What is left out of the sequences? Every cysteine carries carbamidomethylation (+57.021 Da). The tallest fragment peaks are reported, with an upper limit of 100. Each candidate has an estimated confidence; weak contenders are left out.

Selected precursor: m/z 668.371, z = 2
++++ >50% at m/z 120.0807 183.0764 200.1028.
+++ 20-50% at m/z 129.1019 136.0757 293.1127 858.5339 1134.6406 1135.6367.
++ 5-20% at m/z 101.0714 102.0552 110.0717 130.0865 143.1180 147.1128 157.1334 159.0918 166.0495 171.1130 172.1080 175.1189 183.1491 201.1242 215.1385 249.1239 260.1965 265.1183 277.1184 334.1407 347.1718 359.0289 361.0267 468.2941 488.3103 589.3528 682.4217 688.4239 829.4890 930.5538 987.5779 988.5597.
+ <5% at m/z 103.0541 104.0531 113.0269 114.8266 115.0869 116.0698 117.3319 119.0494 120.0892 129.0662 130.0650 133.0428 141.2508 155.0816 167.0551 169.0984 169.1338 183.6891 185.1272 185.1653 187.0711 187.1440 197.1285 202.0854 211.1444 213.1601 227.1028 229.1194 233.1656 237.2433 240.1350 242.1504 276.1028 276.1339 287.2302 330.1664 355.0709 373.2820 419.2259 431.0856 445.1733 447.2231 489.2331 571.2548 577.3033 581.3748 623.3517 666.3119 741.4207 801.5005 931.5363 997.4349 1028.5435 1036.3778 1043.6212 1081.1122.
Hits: {"YEITFTLPPVR": "99%"}
Molecular formula: C64H98N14O17 | Calculated mass: 1334.7234 Da | Bond coverage: 6 of 10 | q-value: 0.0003 | Protein's organism: Mus musculus | Order not shown by the fragments: Y1-E2, I3-T4, P8-V10
Fragment annotation:
ion	m/z
imm. F	120.0807
imm. Y	136.0757
b2	293.1127
y4	468.2941
y1	175.1189
y7	829.4890
a2	265.1183
y6	682.4217
imm. E	102.0552
y9	1043.6212
y5	581.3748
b4-18	489.2331

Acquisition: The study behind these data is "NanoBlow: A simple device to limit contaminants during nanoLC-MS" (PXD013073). The sample is from Mus musculus. The sample: material: brain tryptic digest; dose: 100 ng peptide injected. Digestion of the proteins employed trypsin. Fragmentation by HCD; spectra measured on Q Exactive.